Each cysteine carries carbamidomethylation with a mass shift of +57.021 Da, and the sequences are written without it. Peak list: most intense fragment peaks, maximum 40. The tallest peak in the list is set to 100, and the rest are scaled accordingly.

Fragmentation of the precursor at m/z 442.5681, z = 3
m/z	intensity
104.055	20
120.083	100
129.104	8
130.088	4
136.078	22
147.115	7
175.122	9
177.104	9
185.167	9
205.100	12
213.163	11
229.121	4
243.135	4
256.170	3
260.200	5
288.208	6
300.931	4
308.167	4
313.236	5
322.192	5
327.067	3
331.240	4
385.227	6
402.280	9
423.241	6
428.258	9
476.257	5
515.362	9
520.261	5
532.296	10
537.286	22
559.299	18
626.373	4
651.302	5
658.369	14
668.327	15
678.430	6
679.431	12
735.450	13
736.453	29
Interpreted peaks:
104.055  imm M
120.083  imm F
175.122  y1
243.135  internal LE
322.192  y2
423.241  y3
428.258  b4
520.261  y4-NH3
537.286  y4
559.299  b5
651.302  y5-NH3
658.369  b6
668.327  y5
Candidates:
- KGLEMVMNTFR | secure
Modifications: none; Molecular formula: C57H96N16O16S2; Monoisotopic mass: 1324.6632 Da; Share of listed intensity explained: 51%; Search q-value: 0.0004; Protein match: Protein GrpE (grpE, A0A5F0MBG9); Position in protein: 119-129

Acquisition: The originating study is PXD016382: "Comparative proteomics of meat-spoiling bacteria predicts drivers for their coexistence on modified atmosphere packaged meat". Sample conditions: material: bacterial cells; medium: meat simulation medium; time: exponential growth phase. The peptides come from proteins digested with trypsin. These are HCD spectra acquired on Q Exactive HF-X.